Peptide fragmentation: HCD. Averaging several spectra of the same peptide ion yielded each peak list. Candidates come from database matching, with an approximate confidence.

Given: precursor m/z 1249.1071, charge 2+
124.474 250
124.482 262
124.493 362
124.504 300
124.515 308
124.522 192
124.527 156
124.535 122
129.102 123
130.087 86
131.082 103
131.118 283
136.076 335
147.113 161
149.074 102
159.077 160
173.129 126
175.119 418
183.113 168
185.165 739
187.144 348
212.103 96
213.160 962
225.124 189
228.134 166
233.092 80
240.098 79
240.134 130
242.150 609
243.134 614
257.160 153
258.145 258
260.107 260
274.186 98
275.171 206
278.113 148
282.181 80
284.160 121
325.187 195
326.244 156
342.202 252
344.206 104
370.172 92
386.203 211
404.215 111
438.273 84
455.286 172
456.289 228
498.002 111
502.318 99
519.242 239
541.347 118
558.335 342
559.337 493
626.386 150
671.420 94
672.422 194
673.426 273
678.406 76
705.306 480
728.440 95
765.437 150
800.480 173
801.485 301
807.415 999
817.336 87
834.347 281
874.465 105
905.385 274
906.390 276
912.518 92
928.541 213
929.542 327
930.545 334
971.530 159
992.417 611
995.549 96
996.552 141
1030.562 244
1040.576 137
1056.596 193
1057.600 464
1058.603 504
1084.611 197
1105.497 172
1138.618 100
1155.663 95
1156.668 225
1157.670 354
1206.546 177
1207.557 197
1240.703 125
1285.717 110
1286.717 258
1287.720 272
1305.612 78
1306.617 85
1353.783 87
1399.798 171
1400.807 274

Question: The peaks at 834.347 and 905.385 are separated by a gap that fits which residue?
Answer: Observed 71.038, residue mass 71.037, matched to alanine (A).

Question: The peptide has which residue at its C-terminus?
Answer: Lysine, symbol K.

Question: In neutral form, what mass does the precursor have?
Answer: 2496.200 Da, found by subtracting 1.00728 from the m/z and multiplying the difference by 2.

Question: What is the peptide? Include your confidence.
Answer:
1) LQTLGLTQGT(+79.97)VVTISAEGEDEQK, probability 85%
2) LQTLGLT(+79.97)QGTVVTISAEGEDEQK, probability 10%
Localization is not certain.

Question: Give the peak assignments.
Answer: 992.42 = y9, 242.15 = b2, 705.31 = y6, 834.35 = y7, 906.39 = y8 M+1, 905.39 = y8, 258.15 = y2-NH3, 519.24 = y4, 386.20 = y3-H2O, 275.17 = y2, 1207.56 = y11 M+1, 325.19 = b3-H2O, 225.12 = b2-NH3, 1206.55 = y11, 1105.50 = y10, 147.11 = y1, 257.16 = y2-H2O, 626.39 = b6, 129.10 = y1-H2O, 404.22 = y3, 995.55 = b10-H3PO4, 912.52 = b9, 130.09 = y1-NH3, 1306.62 = y12 M+1, 438.27 = b4-H2O, 1305.61 = y12

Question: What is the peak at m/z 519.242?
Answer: The peak at m/z 519.242 is the ion y4, which here means the last 4 residues (DEQK), charge 1+.

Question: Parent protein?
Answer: Phosphocarrier protein HPr (ptsH, P0AA04), residues 50 to 72.

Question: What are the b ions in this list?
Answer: b2, b6 and b9.

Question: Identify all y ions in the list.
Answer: y1, y2, y3, y4, y6, y7, y8, y9, y10, y11 and y12.